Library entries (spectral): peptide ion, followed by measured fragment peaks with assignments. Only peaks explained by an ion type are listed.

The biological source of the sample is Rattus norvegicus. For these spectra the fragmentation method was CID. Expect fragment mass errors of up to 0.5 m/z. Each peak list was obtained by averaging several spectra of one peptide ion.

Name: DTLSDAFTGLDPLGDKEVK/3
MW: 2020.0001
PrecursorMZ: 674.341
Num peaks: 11
217.1 21 b2
312.1 54 b3-H2O
417.2 15 b4
500.9 21 y9(2+)
585.3 41 b6-H2O
710.1 115 y13(2+)
745.6 97 y14(2+)
803.1 200 y15(2+)
846.6 999 y16(2+)
885.4 25 y8
903.2 869 y17(2+)
Confidence in the match: 99%

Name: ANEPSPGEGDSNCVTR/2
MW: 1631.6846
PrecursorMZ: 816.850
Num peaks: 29
315.2 33 b3
478.3 20 y4
481.2 27 b5-H2O
499.2 48 b5
567.9 317 y11(2+)
592.3 19 y5
611.4 22 y12(2+)
651.0 100 y13-H2O(2+)
659.9 999 y13(2+)
679.4 94 y6
715.5 32 y14-H2O(2+)
724.4 115 y14(2+)
764.3 22 b8-H2O
765.3 29 b8-NH3
781.5 27 y15(2+)
782.4 76 b8
794.4 37 y7
808.0 42 p-H2O(2+)
851.4 218 y8
852.4 39 y8 13C
954.4 30 b10
980.4 26 y9
1037.4 30 y10
1134.4 458 y11
1135.5 122 y11 13C
1221.5 35 y12
1318.5 183 y13
1319.6 57 y13 13C
1357.5 18 b14
Confidence in the match: 99%